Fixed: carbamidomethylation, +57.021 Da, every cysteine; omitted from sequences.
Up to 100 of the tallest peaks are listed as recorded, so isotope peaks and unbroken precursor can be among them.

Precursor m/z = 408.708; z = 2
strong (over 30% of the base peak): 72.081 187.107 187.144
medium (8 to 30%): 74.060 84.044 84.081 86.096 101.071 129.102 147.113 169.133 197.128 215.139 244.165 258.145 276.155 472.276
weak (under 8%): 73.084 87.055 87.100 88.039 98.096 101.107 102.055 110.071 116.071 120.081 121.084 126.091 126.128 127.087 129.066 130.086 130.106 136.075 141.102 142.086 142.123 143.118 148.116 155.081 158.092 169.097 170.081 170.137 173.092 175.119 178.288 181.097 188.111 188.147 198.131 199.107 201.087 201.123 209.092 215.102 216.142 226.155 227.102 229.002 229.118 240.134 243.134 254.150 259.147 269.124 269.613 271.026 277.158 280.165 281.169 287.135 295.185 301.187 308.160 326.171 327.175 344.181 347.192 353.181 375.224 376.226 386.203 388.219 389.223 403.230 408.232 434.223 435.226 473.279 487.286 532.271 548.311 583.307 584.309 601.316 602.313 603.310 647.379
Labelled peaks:
- y1, 147.11
- y2, 244.17
- y3, 301.19
- y4, 388.22
- y5, 487.29
- y6, 602.31
- b2, 215.10
- y1-H2O, 129.10
- y1-NH3, 130.09
- y2-H2O, 226.16
- a1, 88.04
- a2, 187.11
- imm(V), 72.08
- imm(K-NH3), 84.08
- imm(K), 101.11
- imm(V) M+1, 73.08
- y1-H2O M+1, 130.11
- y1 M+1, 148.12
- a2 M+1, 188.11
- y4 M+1, 389.22
Proposed peptide: DVDVSGPK
ID confidence: very likely, 95%
Also possible: none
Formula: C34H57N9O14 | Explained intensity: 28% | Cleavages seen: 6 of 7 | Protein: Neuroblast differentiation-associated protein AHNAK (AHNAK, Q09666) | Protein's organism: Homo sapiens | Neutral mass: 815.401 Da | Specificity: one end was not made by the enzyme | Stretches of unproven order: D1-V2

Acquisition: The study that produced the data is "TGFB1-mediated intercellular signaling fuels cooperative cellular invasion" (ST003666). The sample originates from Homo sapiens. Sample details: material: conditioned medium; strain: leader subpopulation. Digestion protease: trypsin. Instrument: Thermo Orbitrap Fusion Lumos Tribrid, HCD.